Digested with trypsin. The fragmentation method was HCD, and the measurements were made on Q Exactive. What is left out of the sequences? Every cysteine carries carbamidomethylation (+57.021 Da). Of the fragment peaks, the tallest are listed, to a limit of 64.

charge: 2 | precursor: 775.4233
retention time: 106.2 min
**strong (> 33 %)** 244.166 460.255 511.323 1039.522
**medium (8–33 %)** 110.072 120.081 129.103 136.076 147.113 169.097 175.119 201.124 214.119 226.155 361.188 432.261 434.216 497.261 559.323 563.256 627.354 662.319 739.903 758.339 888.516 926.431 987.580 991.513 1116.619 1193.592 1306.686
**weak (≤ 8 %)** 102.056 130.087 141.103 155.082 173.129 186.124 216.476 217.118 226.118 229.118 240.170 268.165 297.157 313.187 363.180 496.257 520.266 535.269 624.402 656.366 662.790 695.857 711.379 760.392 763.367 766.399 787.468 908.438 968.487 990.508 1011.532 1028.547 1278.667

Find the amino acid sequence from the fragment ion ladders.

A precursor at m/z 775.4233 with charge 2+ means a neutral mass of 1548.832 Da.

Start at 19.018 (water plus a proton) and follow the y series from the C-terminus:
y1 147.113: +128.095 = K
y2 244.166: +97.053 = P
y(n) 511.323: +267.157 = an unread stretch
y(n) 624.402: +113.079 = L/I
y(n) 787.468: +163.066 = Y
y(n) 888.516: +101.048 = T
y(n) 987.580: +99.064 = V
y(n) 1116.619: +129.039 = E
What is left from the last y ion to MH+: 433.22 = an unread stretch

The b-ion series, read from the N-terminus, with a start of 1.007 (one proton):
b2 169.097: +168.090 = possibly A + P (order not shown)
b(n) 297.157: +128.060 = possibly Q, or A + G (order not shown)
b(n) 434.216: +137.059 = H
b(n) 563.256: +129.040 = E
b(n) 662.319: +99.063 = V
b(n) 763.367: +101.048 = T
b(n) 926.431: +163.064 = Y
b(n) 1039.522: +113.091 = L/I
b(n) 1193.592: +154.070 = possibly G + P (order not shown)
b(n) 1306.686: +113.094 = L/I
Subtract the last b ion from the whole peptide (MH+, less water): 225.14 = possibly K + P (order not shown)

Sequence with mass gaps: [168.090][128.060]HEVTYL[154.070]LPK. Each L may be isoleucine.

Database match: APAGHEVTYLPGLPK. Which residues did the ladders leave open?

- AP: calculated 168.090, observed 168.090
- AG: calculated 128.059, observed 128.060
- PG: calculated 154.074, observed 154.070
The whole peptide comes to 1548.830 Da, against 1548.832 measured.

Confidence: 99%
Interpreted peaks:
immonium E	102.056
immonium H	110.072
y1-H2O+	129.103
y1-NH3+	130.087
immonium Y	136.076
a2+	141.103
y1+	147.113
internal PG	155.082
b2+	169.097
internal VT-CO	173.129
internal VT	201.124
internal PAG	226.118
y2-H2O+	226.155
internal EV	229.118
y2+	244.166
internal LPG	268.165
b4+	297.157
b5+	434.216
y5+	511.323
b10++	520.266
b6+	563.256
y6+	624.402
y11++	627.354
b7+	662.319
y14++	739.903
b8+	763.367
y7+	787.468
y8+	888.516
b9-H2O+	908.438
b9+	926.431
y9+	987.580
b10+	1039.522
y10+	1116.619
b12+	1193.592
b13+	1306.686